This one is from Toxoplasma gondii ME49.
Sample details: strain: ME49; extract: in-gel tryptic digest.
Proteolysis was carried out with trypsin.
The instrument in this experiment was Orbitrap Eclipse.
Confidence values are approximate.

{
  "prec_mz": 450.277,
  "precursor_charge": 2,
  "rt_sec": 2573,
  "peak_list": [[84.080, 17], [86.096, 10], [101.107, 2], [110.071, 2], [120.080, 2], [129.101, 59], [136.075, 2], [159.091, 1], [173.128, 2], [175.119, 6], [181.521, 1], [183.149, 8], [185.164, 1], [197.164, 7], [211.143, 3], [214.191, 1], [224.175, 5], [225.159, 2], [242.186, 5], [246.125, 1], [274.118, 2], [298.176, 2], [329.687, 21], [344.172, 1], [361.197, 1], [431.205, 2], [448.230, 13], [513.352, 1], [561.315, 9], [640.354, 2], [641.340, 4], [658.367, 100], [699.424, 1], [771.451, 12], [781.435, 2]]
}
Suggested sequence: KLPISWR (0.50); alternatively KLPLSWR (0.50)
I/L variants: identical fragment masses.
Peak identities for the first candidate: {"175.12": "y1", "361.20": "y2", "448.23": "y3", "561.32": "y4", "658.37": "y5", "329.69": "y5^2", "771.45": "y6", "242.19": "b2", "344.17": "y2-NH3", "431.21": "y3-NH3", "640.35": "y5-H2O", "641.34": "y5-NH3", "224.18": "b2-H2O", "225.16": "b2-NH3", "101.11": "a1", "214.19": "a2", "183.15": "int(LP-CO)", "211.14": "int(LP)", "246.13": "int(SW-CO)", "274.12": "int(SW)", "298.18": "int(PIS)", "84.08": "imm(K-NH3)", "86.10": "imm(L/I)", "159.09": "imm(W)"}